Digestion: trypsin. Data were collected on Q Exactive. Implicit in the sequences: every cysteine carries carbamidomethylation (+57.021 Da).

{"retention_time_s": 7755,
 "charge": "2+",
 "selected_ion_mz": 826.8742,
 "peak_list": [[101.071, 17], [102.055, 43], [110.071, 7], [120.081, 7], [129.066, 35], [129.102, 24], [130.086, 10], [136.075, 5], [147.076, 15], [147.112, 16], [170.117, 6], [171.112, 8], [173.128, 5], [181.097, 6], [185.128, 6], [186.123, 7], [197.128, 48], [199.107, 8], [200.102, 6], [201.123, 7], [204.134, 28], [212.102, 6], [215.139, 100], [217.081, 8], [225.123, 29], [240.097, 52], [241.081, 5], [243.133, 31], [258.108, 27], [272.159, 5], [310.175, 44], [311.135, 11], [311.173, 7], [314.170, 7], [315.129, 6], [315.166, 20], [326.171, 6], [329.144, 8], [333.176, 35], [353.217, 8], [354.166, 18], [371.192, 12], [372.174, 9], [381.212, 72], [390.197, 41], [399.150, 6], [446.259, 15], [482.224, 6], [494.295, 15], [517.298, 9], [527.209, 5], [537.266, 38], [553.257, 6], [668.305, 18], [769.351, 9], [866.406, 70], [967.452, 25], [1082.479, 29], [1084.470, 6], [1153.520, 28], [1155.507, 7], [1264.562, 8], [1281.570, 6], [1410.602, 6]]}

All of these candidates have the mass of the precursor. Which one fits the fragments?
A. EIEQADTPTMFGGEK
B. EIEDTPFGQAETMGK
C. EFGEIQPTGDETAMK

A
b and y ions with a match: 13 for A, 6 for B and 1 for C.

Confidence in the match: 0.95
Identified fragments: imm Q (101.071) | a1 (102.055) | imm F (120.081) | y1-H2O (129.102) | y1-NH3 (130.086) | y1 (147.112) | internal-TP-CO (171.112) | internal-TP-H2O (181.097) | internal-TP (199.107) | internal-QA (200.102) | a2 (215.139) | internal-DT (217.081) | b2-H2O (225.123) | internal-EQ-H2O (240.097) | b2 (243.133) | internal-EQ (258.108) | internal-EQA-H2O (311.135) | internal-QAD (315.129) | y3-H2O (315.166) | internal-EQA (329.144) | y3 (333.176) | b3-H2O (354.166) | internal-IEQ (371.192) | b3 (372.174) | y4 (390.197) | b4-H2O (482.224) | y5 (537.266) | b5-H2O (553.257) | y6 (668.305) | y7 (769.351) | y8 (866.406) | y9 (967.452) | y10 (1082.479) | y11 (1153.520) | y12 (1281.570)